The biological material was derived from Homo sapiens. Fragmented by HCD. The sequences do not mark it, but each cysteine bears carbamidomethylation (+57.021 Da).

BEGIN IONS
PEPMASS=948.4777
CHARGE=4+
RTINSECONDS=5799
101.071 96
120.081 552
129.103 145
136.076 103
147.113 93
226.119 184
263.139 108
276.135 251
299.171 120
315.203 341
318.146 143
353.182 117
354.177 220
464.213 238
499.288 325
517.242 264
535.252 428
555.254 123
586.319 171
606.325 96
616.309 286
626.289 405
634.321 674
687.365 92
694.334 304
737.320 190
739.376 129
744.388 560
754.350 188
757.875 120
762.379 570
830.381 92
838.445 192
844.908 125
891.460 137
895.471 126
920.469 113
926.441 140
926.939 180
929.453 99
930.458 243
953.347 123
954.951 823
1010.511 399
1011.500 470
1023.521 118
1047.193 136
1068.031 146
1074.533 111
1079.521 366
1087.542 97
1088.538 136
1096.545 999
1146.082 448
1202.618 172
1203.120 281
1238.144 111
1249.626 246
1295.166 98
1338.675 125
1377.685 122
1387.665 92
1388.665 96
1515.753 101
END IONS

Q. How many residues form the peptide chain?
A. Number of residues: 37.

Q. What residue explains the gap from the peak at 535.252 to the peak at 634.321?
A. The two peaks differ by 99.069; this matches valine (V), residue mass 99.068.

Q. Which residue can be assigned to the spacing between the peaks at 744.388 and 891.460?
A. With a residue mass of 147.068, phenylalanine (F) matches the gap of 147.072.

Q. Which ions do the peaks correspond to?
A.
| m/z | ion |
|---|---|
| 147.113 | y1 +K |
| 315.203 | y3 +PA |
| 499.288 | y5 +PS |
| 586.319 | y6 +S |
| 687.365 | y7 +T |
| 744.388 | y8 +G |
| 891.460 | y9 +F |
| 1079.521 | y11 +MG |
| 1249.626 | y13 +GL |
| 1377.685 | y14 +Q |
| 757.875 | y15(2+) +H |
| 844.908 | y17(2+) +SS |
| 926.441 | y18(2+) +Y |
| 954.951 | y19(2+) +G |
| 1011.500 | y20(2+) +L |
| 1068.031 | y21(2+) +L |
| 1096.545 | y22(2+) +G |
| 1146.082 | y23(2+) +V |
| 1202.618 | y24(2+) +L |
| 1238.144 | y25(2+) +A |
| 1295.166 | y26(2+) +N |
| 1338.675 | y27(2+) +S |
| 1010.511 | y30(3+) +PQQ |
| 464.213 | b4 |
| 535.252 | b5 +A |
| 634.321 | b6 +V |
| 762.379 | b7 +Q |
| 1387.665 | b13 |
| 129.103 | y1-H2O |
| 1087.542 | y22-H2O(2+) |
| 318.146 | b3-H2O |
| 517.242 | b5-H2O |
| 616.309 | b6-H2O |
| 1515.753 | b29-NH3(2+) |
| 606.325 | a6 |
| 226.119 | internal-QP |
| 276.135 | internal-FQ |
| 299.171 | internal-QAV |
| 353.182 | internal-PSPA |
| 354.177 | internal-QPQ |
| 555.254 | internal-PQQSN |
| 626.289 | internal-PQQSNA |
| 101.071 | imm Q |
| 120.081 | imm F |
| 136.076 | imm Y |
| 926.939 | y18(2+) M+1 |
| 1203.120 | y24(2+) M+1 |
| 1388.665 | b13 M+1 |

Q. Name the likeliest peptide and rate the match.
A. TSFQAVQPQQSNALVGLLGYSSHQGLMGFGTSPSPAK
Est. probability: 99%

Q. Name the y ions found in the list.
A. y1, y3, y5, y6, y7, y8, y9, y11, y13, y14, y15, y17, y18, y19, y20, y21, y22, y23, y24, y25, y26, y27 and y30.

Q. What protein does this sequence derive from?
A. Serine/threonine-protein kinase mTOR (MTOR, P42345), residues 317 to 353.